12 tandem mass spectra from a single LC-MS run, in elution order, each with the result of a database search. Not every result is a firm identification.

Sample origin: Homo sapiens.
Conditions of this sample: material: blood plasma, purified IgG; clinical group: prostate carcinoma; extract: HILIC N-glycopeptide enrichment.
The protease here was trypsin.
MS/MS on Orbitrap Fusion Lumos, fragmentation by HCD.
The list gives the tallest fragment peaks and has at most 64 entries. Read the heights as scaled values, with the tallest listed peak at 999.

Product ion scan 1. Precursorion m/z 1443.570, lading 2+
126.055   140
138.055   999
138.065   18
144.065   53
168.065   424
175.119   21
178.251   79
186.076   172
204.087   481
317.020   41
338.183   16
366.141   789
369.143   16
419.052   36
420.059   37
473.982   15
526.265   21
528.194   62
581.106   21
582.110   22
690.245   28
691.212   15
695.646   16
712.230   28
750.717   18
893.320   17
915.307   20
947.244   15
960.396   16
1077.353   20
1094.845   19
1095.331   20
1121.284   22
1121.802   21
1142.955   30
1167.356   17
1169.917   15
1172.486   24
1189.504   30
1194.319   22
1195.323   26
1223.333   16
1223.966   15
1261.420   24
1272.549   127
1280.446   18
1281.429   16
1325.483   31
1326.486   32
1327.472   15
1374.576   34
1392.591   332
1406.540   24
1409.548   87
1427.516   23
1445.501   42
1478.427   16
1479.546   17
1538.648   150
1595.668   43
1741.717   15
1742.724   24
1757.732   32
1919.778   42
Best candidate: EEQYNSTYR, glycosylated (about 1696 Da of glycan, composition uncertain), taking the precursor as the M+1 isotope peak [fairly high, 90%]
Identified fragments: 175.119 y1, 338.183 y2, 526.265 y4, 369.143 b3-H2O, 138.055 ox HexNAc fragment, 144.065 ox HexNAc fragment, 168.065 ox HexNAc-2H2O, 186.076 ox HexNAc-H2O, 204.087 ox HexNAc, 366.141 ox HexHexNAc, 528.194 ox Hex2HexNAc, 960.396 Y4++, 1189.504 Y0, 1392.591 Y1, 1538.648 Y1+Fuc, 1595.668 Y2, 1741.717 Y2+Fuc, 1757.732 Y3, 1919.778 Y4, 1742.724 Y2+Fuc iso1

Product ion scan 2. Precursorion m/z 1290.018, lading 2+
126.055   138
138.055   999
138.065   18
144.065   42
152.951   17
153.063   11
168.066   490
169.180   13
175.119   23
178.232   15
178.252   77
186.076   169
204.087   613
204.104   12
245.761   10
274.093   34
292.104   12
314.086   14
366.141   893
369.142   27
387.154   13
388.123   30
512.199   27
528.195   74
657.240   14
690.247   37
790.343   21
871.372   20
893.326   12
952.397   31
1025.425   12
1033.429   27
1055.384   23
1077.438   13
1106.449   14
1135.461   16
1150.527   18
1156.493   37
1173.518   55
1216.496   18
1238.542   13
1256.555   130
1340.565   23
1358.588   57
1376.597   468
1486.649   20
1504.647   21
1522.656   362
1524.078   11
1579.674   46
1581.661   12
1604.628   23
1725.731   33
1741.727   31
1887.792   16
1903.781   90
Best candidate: QETNM(ox)ANFSYR plus an N-glycan near 1200 Da; its composition is open, taking the precursor as the M+2 isotope peak [fairly high, 90%]
Identified fragments: 175.119 y1, 952.397 b8, 138.055 ox HexNAc fragment, 144.065 ox HexNAc fragment, 168.066 ox HexNAc-2H2O, 186.076 ox HexNAc-H2O, 204.087 ox HexNAc, 366.141 ox HexHexNAc, 512.199 ox HexHexNAcFuc, 528.195 ox Hex2HexNAc, 790.343 Y1++, 1376.597 Y0, 1579.674 Y1, 1725.731 Y1+Fuc

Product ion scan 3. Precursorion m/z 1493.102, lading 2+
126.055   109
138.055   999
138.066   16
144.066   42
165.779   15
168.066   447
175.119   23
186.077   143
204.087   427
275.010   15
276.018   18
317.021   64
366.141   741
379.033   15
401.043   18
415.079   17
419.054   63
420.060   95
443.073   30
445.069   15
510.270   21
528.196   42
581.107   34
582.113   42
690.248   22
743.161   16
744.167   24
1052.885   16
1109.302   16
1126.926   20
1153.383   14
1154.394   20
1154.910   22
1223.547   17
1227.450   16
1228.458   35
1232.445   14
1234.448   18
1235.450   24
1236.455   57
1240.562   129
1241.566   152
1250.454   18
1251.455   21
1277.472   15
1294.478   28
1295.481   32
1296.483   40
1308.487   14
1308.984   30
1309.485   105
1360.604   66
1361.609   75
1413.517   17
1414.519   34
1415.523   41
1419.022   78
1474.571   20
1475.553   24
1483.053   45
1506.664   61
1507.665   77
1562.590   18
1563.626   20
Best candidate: no reliable match

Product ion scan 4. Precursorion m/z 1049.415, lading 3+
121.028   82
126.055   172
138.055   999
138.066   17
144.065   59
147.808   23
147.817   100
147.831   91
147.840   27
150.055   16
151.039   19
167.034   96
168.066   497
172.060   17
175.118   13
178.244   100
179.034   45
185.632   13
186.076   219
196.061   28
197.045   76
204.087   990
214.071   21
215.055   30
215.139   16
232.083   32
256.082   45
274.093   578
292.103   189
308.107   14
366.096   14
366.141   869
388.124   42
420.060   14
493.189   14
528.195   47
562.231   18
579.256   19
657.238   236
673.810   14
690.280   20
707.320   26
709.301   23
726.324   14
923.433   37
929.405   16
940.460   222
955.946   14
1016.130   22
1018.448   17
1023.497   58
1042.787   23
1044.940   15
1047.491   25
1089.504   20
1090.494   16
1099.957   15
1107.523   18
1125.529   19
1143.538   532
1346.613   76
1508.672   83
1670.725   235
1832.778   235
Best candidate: TLFC(cam)N(HexNAc4Hex5NeuAc2)ASK as its M+1 isotope [fairly high, 90%]
Identified fragments: 579.256 y5, 726.324 y6, 215.139 b2, 707.320 b6, 562.231 y5-NH3, 709.301 y6-NH3, 690.280 b6-NH3, 138.055 ox HexNAc fragment, 144.065 ox HexNAc fragment, 168.066 ox HexNAc-2H2O, 186.076 ox HexNAc-H2O, 204.087 ox HexNAc, 274.093 ox NeuAc-H2O, 292.103 ox NeuAc, 366.141 ox HexHexNAc, 528.195 ox Hex2HexNAc, 657.238 ox HexHexNAcNeuAc, 673.810 Y2++, 940.460 Y0, 1143.538 Y1, 1346.613 Y2, 1508.672 Y3, 1670.725 Y4, 1832.778 Y5, 308.107 internal FC(cam), 493.189 internal FC(cam)NA

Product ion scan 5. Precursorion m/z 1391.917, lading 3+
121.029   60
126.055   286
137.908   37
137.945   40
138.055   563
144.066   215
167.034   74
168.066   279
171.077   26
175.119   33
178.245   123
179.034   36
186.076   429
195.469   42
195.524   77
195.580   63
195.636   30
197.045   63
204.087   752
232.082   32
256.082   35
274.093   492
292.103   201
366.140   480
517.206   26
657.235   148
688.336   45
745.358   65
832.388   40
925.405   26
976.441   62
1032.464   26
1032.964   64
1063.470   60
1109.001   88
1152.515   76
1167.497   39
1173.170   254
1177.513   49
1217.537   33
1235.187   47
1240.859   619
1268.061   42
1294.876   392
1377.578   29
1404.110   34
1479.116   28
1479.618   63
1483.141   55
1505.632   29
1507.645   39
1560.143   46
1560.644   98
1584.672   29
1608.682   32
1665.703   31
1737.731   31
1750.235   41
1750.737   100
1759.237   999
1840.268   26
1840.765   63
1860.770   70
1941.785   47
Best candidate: unidentified

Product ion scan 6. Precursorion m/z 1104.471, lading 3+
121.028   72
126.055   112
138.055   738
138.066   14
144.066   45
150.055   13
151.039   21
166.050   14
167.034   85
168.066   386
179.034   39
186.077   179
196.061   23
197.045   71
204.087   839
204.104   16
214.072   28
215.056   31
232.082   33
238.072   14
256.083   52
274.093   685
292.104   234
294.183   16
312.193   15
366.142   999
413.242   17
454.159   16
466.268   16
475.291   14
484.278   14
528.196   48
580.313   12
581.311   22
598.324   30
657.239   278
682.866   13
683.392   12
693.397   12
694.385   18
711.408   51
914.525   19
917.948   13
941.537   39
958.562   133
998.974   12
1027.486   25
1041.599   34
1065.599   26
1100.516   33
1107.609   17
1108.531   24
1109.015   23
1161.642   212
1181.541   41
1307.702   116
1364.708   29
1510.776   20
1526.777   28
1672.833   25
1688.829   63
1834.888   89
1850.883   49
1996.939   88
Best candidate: TPLTAN(HexNAc4Hex5Fuc1NeuAc2)ITK as its M+2 isotope [fairly high, 90%]
Identified fragments: 475.291 y4, 312.193 b3, 413.242 b4, 484.278 b5, 598.324 b6, 711.408 b7, 294.183 b3-H2O, 466.268 b5-H2O, 580.313 b6-H2O, 693.397 b7-H2O, 694.385 b7-NH3, 138.055 ox HexNAc fragment, 144.066 ox HexNAc fragment, 168.066 ox HexNAc-2H2O, 186.077 ox HexNAc-H2O, 204.087 ox HexNAc, 274.093 ox NeuAc-H2O, 292.104 ox NeuAc, 366.142 ox HexHexNAc, 528.196 ox Hex2HexNAc, 657.239 ox HexHexNAcNeuAc, 682.866 Y2++, 958.562 Y0, 1161.642 Y1, 1307.702 Y1+Fuc, 1510.776 Y2+Fuc, 1526.777 Y3, 1688.829 Y4, 1850.883 Y5, 581.311 b6-H2O iso1

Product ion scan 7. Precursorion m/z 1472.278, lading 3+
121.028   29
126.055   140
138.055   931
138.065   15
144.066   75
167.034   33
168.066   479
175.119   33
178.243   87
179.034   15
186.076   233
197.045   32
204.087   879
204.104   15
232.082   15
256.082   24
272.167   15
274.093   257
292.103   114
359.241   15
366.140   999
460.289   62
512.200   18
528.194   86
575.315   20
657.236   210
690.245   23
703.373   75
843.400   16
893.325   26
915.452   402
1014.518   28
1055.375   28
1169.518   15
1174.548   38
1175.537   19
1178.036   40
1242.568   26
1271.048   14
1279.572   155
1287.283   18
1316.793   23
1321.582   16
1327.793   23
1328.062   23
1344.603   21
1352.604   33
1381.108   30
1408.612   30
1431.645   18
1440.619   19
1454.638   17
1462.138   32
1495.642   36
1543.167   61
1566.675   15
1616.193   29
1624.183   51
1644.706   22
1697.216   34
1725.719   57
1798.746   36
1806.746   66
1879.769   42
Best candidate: GLTFQQN(HexNAc4Hex5Fuc1NeuAc1)ASSM(ox)C(cam)VPDQDTAIR [fairly high, 90%]
Identified fragments: 175.119 y1, 359.241 y3, 460.289 y4, 575.315 y5, 703.373 y6, 915.452 y8, 1014.518 y9, 1174.548 y10, 1321.582 y11, 1408.612 y12, 1495.642 y13, 1566.675 y14, 1440.619 b13, 1431.645 y13-CH4SO, 843.400 b8-NH3, 138.055 ox HexNAc fragment, 144.066 ox HexNAc fragment, 168.066 ox HexNAc-2H2O, 186.076 ox HexNAc-H2O, 204.087 ox HexNAc, 274.093 ox NeuAc-H2O, 292.103 ox NeuAc, 366.140 ox HexHexNAc, 512.200 ox HexHexNAcFuc, 528.194 ox Hex2HexNAc, 657.236 ox HexHexNAcNeuAc, 1178.036 Y0++, 1279.572 Y1++, 1352.604 Y1+Fuc++, 1381.108 Y2++, 1462.138 Y3++, 1543.167 Y4++, 1624.183 Y5++

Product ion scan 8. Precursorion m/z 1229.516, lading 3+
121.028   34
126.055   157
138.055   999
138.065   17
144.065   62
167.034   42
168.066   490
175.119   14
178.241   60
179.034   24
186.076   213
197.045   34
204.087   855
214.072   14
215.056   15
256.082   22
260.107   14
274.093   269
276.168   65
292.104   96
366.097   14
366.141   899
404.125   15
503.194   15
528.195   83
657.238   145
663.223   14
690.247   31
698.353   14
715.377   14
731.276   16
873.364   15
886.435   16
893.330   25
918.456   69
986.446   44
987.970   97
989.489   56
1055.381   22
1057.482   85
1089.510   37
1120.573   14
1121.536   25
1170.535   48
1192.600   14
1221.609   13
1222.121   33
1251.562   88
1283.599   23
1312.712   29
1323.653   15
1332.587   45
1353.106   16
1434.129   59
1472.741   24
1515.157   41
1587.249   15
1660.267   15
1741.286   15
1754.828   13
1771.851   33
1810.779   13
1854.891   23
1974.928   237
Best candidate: VC(cam)QDC(cam)PLLAPLN(HexNAc4Hex5NeuAc1)DTR as its M+1 isotope [fairly high, 90%]
Identified fragments: 175.119 y1, 276.168 y2, 715.377 y6, 260.107 b2, 503.194 b4, 663.223 b5, 873.364 b7, 986.446 b8, 1057.482 b9, 698.353 y6-NH3, 138.055 ox HexNAc fragment, 144.065 ox HexNAc fragment, 168.066 ox HexNAc-2H2O, 186.076 ox HexNAc-H2O, 204.087 ox HexNAc, 274.093 ox NeuAc-H2O, 292.104 ox NeuAc, 366.141 ox HexHexNAc, 528.195 ox Hex2HexNAc, 657.238 ox HexHexNAcNeuAc, 886.435 Y0++, 987.970 Y1++, 1089.510 Y2++, 1170.535 Y3++, 1251.562 Y4++, 1332.587 Y5++, 1771.851 Y0, 1974.928 Y1, 404.125 internal C(cam)QD

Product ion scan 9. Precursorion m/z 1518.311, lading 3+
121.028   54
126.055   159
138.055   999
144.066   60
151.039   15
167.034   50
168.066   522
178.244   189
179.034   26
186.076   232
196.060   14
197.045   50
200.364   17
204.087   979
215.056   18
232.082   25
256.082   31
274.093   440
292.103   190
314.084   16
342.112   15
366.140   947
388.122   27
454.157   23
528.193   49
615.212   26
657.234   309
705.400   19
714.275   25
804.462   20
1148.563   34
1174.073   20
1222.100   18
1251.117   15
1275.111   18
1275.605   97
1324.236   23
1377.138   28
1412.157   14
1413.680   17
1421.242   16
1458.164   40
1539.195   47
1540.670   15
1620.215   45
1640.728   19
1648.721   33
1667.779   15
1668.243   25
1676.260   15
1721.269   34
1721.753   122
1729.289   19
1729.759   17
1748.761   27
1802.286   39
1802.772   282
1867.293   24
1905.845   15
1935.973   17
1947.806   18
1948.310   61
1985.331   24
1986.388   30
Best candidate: no peptide assigned

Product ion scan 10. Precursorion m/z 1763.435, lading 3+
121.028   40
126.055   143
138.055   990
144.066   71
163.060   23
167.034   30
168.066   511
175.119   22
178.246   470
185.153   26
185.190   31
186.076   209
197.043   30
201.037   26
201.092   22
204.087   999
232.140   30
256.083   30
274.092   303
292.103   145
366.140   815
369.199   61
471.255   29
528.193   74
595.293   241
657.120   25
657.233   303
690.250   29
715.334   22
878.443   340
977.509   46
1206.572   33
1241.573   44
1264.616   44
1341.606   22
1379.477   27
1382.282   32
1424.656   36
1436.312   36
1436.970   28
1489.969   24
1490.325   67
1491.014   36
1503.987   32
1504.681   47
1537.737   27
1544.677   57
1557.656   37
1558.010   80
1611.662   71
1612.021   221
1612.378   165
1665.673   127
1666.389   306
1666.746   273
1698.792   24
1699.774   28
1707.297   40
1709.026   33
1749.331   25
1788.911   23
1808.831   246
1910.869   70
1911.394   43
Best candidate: SLGNVN(HexNAc3Hex6NeuAc1)FTVSAEALESQELC(cam)GTEVPSVPEHGR as its M+2 isotope [fairly high, 90%]
Identified fragments: 175.119 y1, 232.140 y2, 369.199 y3, 595.293 y5, 878.443 y8, 977.509 y9, 1264.616 y12, 1424.656 y13, 1537.737 y14, 1241.573 y23++, 471.255 b5, 715.334 b7-NH3, 138.055 ox HexNAc fragment, 144.066 ox HexNAc fragment, 168.066 ox HexNAc-2H2O, 186.076 ox HexNAc-H2O, 204.087 ox HexNAc, 274.092 ox NeuAc-H2O, 292.103 ox NeuAc, 366.140 ox HexHexNAc, 528.193 ox Hex2HexNAc, 657.233 ox HexHexNAcNeuAc, 1707.297 Y0++, 1808.831 Y1++

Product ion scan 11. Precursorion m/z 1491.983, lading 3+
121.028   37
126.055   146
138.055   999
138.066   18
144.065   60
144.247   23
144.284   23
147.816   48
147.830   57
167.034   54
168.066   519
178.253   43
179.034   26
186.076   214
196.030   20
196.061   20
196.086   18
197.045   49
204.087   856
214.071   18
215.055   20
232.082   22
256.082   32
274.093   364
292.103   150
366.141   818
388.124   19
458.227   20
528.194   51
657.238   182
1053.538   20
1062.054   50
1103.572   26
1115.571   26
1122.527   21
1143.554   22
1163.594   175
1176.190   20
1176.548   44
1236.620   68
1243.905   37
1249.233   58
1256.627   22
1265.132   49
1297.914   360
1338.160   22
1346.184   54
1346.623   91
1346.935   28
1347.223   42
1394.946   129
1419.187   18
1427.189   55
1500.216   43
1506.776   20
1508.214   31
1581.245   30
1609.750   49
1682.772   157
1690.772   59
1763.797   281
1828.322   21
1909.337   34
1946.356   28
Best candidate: VDKDLQSLEDILHQVEN(HexNAc4Hex5Fuc1NeuAc2)K [fairly high, 90%]
Identified fragments: 458.227 b4, 1143.554 b10, 1256.627 b11, 1506.776 b13, 138.055 ox HexNAc fragment, 144.065 ox HexNAc fragment, 168.066 ox HexNAc-2H2O, 186.076 ox HexNAc-H2O, 204.087 ox HexNAc, 274.093 ox NeuAc-H2O, 292.103 ox NeuAc, 366.141 ox HexHexNAc, 528.194 ox Hex2HexNAc, 657.238 ox HexHexNAcNeuAc, 1062.054 Y0++, 1163.594 Y1++, 1236.620 Y1+Fuc++, 1265.132 Y2++, 1338.160 Y2+Fuc++, 1346.184 Y3++, 1427.189 Y4++, 1508.214 Y5++

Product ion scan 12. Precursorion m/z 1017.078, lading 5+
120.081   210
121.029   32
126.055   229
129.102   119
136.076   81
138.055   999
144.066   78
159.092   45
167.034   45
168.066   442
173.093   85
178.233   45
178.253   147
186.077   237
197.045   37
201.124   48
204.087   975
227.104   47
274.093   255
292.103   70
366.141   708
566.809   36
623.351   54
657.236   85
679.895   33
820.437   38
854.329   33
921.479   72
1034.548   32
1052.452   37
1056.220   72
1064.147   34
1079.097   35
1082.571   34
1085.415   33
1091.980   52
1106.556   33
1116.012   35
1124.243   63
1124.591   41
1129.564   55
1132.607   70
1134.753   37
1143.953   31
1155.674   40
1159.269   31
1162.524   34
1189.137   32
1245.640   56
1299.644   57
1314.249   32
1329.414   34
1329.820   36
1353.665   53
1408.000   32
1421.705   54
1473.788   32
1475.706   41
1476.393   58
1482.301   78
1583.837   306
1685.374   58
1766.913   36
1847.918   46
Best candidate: LSLHRPALEDLLLGSEANLTC(cam)TLTGLR carrying about 2118 Da of N-glycan of unsettled composition [fairly high, 90%]
Identified fragments: 820.437 y7, 921.479 y8, 201.124 b2, 1132.607 b10, 566.809 b10++, 623.351 b11++, 679.895 b12++, 1475.706 y14-NH3, 138.055 ox HexNAc fragment, 144.066 ox HexNAc fragment, 168.066 ox HexNAc-2H2O, 186.077 ox HexNAc-H2O, 204.087 ox HexNAc, 366.141 ox HexHexNAc, 1056.220 Y1+++, 1482.301 Y0++, 1583.837 Y1++, 1685.374 Y2++